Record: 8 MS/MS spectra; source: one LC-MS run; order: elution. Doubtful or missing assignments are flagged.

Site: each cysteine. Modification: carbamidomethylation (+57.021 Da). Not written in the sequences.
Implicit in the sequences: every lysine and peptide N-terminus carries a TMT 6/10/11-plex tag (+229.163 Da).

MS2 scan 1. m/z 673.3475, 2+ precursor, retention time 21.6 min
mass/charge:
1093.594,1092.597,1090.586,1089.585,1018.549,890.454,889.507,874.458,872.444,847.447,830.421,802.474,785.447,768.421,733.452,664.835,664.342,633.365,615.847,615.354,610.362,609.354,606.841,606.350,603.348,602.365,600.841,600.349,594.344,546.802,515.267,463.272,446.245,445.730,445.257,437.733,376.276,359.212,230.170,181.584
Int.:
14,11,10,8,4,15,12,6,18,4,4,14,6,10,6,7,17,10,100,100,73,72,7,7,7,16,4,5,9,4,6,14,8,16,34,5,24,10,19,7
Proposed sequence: ESS(ph)NSRK (prob. 95%)
Protein: SNF2 helicase, putative (PF3D7_0624600, C6KT82)
Protein's organism: Plasmodium falciparum
Neutral mass: 1344.680 Da
Peak assignments: 445.257 -> y6-H3PO4++, 376.276 -> y1, 230.170 -> tag ion, 872.444 -> b6-H3PO4, 664.342 -> precursor-H2O++, 802.474 -> y5-H3PO4, 889.507 -> y6-H3PO4, 359.212 -> b1, 446.245 -> b2, 664.835 -> precursor-NH3++, 515.267 -> b3-H3PO4, 733.452 -> y4

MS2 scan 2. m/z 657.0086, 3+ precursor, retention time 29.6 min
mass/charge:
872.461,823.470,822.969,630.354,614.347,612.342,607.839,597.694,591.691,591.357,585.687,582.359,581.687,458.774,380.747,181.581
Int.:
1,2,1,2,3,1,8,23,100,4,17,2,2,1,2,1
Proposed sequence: SNKS(ph)SS(ph)VREK (prob. 20%); alternatively S(ph)NKSSS(ph)VREK (prob. 15%); alternatively SNKS(ph)S(ph)SVREK (prob. 10%); alternatively S(ph)NKSS(ph)SVREK (prob. 10%)
The fragments leave the site open.
Neutral mass: 1968.004 Da
Peak assignments (first sequence): 380.747 -> y4++, 458.774 -> y6-H3PO4++

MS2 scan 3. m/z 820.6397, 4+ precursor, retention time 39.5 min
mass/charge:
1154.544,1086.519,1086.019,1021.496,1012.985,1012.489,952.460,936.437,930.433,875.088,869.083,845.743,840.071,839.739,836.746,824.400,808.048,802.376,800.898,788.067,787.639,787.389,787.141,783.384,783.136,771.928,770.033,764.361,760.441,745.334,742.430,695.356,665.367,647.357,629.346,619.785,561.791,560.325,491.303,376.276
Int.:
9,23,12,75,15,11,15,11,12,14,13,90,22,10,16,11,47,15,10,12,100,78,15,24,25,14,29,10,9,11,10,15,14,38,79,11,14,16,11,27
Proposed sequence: TSNYEQSNNTNSKDEHNISS(ph)DK (prob. 90%); alternatively TSNYEQSNNTNSKDEHNIS(ph)SDK (prob. 10%)
The fragments leave the site open.
Protein: Zinc finger protein, putative (PF3D7_0308100, O77322)
Protein's organism: Plasmodium falciparum
Neutral mass: 3278.530 Da
Peak assignments (first sequence): 845.743 -> b18+++, 1021.496 -> b14++, 808.048 -> b17+++, 647.357 -> y4-H3PO4, 770.033 -> b16+++, 376.276 -> y1, 1086.519 -> b15++ 13C, 560.325 -> y3-H3PO4, 952.460 -> b6, 695.356 -> b4, 1012.985 -> b14-NH3++, 1086.019 -> b15++, 619.785 -> y8++, 824.400 -> b5, 491.303 -> y2, 1012.489 -> b14-H2O++, 745.334 -> y4, 1154.544 -> b16++, 760.441 -> y5-H3PO4

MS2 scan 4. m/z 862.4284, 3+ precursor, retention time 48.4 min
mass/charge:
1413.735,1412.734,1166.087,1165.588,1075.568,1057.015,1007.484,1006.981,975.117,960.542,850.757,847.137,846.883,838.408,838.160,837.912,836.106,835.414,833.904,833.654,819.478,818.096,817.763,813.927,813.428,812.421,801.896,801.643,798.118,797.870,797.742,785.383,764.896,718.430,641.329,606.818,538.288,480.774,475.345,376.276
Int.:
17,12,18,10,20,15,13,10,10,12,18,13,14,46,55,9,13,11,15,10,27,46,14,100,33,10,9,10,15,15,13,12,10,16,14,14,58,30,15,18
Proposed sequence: EKEDDHS(ph)SSNVTNEVK (prob. 75%); alternatively EKEDDHSS(ph)SNVTNEVK (prob. 10%); alternatively EKEDDHSSS(ph)NVTNEVK (prob. 10%)
The fragments leave the site open.
Protein: Uncharacterized protein (PF3D7_1459400, Q8IKN7)
Protein's organism: Plasmodium falciparum
Neutral mass: 2584.263 Da
Peak assignments (first sequence): 538.288 -> b5++, 480.774 -> b4++, 819.478 -> y5, 1075.568 -> b5, 376.276 -> y1, 1413.735 -> y11-H3PO4 13C, 718.430 -> y4, 475.345 -> y2, 641.329 -> b7-H3PO4++, 606.818 -> b6++, 1007.484 -> b14-H3PO4++ 13C, 960.542 -> b4, 1412.734 -> y11-H3PO4, 785.383 -> b10-H3PO4++, 1006.981 -> b14-H3PO4++

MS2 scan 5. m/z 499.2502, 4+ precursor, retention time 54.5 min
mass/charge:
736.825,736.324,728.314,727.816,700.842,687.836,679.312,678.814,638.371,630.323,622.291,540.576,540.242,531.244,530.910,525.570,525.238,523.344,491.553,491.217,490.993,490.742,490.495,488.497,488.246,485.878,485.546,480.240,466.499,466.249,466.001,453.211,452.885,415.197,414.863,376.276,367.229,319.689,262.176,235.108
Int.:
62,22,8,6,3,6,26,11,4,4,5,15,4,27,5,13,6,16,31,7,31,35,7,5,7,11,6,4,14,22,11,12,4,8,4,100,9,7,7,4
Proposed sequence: HMT(ph)MRYIDNFK (prob. 65%); alternatively HMTMRY(ph)IDNFK (prob. 30%)
The fragments leave the site open.
Protein: AP2 domain transcription factor AP2-G (PF3D7_1222600, Q8I5I9)
Protein's organism: Plasmodium falciparum
Neutral mass: 1992.972 Da
Peak assignments (first sequence): 376.276 -> y1, 736.324 -> b9++, 523.344 -> y2, 367.229 -> b1, 728.314 -> b9-NH3++ 13C, 262.176 -> y2++, 491.217 -> b9+++, 727.816 -> b9-NH3++, 414.863 -> b7+++, 540.242 -> b10+++

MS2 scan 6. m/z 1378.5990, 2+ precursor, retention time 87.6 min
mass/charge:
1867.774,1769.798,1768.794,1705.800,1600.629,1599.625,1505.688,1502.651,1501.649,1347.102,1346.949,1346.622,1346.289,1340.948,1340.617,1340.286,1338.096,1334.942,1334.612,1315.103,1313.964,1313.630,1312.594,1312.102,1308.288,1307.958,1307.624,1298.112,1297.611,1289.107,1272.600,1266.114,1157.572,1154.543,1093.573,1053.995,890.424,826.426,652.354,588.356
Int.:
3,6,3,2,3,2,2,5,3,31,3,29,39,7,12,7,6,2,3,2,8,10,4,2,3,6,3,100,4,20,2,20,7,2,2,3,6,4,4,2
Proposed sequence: GNM(ox)INDTYYS(ph)DNIYDM(ox)EK (prob. 80%); alternatively GNM(ox)INDT(ph)YYSDNIYDM(ox)EK (prob. 10%)
The fragments leave the site open.
Protein: Cyclic amine resistance locus protein (PF3D7_0321900, C0H483)
Protein's organism: Plasmodium falciparum
Neutral mass: 2755.183 Da
Peak assignments (first sequence): 1157.572 -> y7, 890.424 -> b6, 1502.651 -> b11-H3PO4 13C, 826.426 -> b6-CH4SO, 652.354 -> y3, 1600.629 -> b11 13C, 1501.649 -> b11-H3PO4, 1768.794 -> y12-H3PO4, 588.356 -> y3-CH4SO, 1272.600 -> y8, 1599.625 -> b11, 1093.573 -> y7-CH4SO, 1154.543 -> b8

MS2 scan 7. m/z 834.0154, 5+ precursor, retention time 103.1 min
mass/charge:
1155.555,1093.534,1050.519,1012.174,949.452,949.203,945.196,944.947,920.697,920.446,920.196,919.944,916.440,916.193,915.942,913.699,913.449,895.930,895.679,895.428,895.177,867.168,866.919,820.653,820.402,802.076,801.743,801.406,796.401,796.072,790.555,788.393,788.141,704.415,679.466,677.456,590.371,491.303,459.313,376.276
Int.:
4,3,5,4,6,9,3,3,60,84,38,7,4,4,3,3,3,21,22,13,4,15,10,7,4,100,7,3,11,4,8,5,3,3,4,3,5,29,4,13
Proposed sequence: SLHLKET(ph)PKDENEEEEENLDEGENVDK (prob. 45%); alternatively S(ph)LHLKETPKDENEEEEENLDEGENVDK (prob. 15%)
The fragments leave the site open.
Neutral mass: 4165.041 Da
Peak assignments (first sequence): 491.303 -> y2, 376.276 -> y1, 590.371 -> y3, 704.415 -> y4

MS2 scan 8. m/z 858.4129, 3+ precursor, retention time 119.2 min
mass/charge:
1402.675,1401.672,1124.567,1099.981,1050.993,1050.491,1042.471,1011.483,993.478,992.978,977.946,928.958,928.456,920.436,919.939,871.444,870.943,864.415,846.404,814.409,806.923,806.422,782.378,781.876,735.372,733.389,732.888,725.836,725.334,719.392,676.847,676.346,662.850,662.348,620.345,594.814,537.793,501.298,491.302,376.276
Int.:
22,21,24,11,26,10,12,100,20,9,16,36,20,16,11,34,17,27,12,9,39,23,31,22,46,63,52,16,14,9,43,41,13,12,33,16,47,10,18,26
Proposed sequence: RDIIS(ph)YDNYIFEDEDK (prob. 99%)
Protein: Ubiquitin carboxyl-terminal hydrolase 1, putative (PF3D7_0104300, Q8I296)
Protein's organism: Plasmodium falciparum
Neutral mass: 2572.217 Da
Peak assignments: 1011.483 -> y6, 733.389 -> b10-H3PO4++ 13C, 732.888 -> b10-H3PO4++, 537.793 -> b7-H3PO4++, 735.372 -> y4, 676.847 -> b9-H3PO4++ 13C, 676.346 -> b9-H3PO4++, 806.923 -> b11-H3PO4++ 13C, 928.958 -> b13-H3PO4++ 13C, 871.444 -> b12-H3PO4++ 13C, 620.345 -> y3, 782.378 -> b10++ 13C, 864.415 -> y5, 376.276 -> y1, 1124.567 -> y7, 806.422 -> b11-H3PO4++, 1402.675 -> y9 13C, 781.876 -> b10++, 1401.672 -> y9, 993.478 -> y6-H2O, 928.456 -> b13-H3PO4++, 491.302 -> y2, 870.943 -> b12-H3PO4++, 920.436 -> b12++ 13C, 594.814 -> b8-H3PO4++, 725.836 -> b9++ 13C, 725.334 -> b9++, 846.404 -> y5-H2O, 919.939 -> b12++, 501.298 -> b2, 1050.491 -> b15-H3PO4++, 992.978 -> b14-H3PO4++

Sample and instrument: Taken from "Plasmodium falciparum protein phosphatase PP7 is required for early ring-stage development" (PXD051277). Derived from Plasmodium falciparum 3D7. Sample conditions: strain: 3D7 DiCre PP7-HA:loxP; material: schizonts (saponin-lysed parasite pellet); medium: RPMI 1640 with Albumax II in human erythrocytes; extract: SMOAC phosphopeptide enrichment, basic reversed-phase fractionation; tmt channels: vehicle (DMSO) vs rapamycin-induced PP7 disruption, 5 each; fraction: fraction 4. Proteins were cut into peptides with trypsin. Acquisition: CID on Orbitrap Eclipse.